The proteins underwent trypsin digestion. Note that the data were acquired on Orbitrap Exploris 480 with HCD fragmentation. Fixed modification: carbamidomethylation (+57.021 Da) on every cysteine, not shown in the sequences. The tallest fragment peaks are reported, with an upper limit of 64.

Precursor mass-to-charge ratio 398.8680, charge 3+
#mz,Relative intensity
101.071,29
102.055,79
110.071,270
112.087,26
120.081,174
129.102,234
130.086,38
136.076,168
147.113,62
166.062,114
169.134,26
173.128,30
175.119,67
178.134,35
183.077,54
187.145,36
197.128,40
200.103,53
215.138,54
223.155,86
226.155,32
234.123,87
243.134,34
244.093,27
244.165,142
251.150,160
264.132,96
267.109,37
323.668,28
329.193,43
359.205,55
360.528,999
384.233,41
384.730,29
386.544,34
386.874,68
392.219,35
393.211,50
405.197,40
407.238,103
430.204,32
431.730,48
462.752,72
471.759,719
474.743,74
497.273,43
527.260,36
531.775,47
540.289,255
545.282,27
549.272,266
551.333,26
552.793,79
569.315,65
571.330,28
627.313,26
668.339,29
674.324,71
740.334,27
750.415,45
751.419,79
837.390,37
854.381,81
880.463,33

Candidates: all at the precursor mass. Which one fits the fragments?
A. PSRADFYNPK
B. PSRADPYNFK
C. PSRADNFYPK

A
Series b and y, matched ions: 8 for A, 5 for B and 6 for C.

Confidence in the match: secure
Ion assignments: 147.113: y1 +K, 244.165: y2 +P, 668.339: y5 +FYN, 549.272: y9^2, 527.260: b5, 264.132: b5^2, 674.324: b6 +F, 837.390: b7 +Y, 129.102: y1-18, 130.086: y1-17, 226.155: y2-18, 112.087: Imm-R-17, 120.081: Imm-F, 136.076: Imm-Y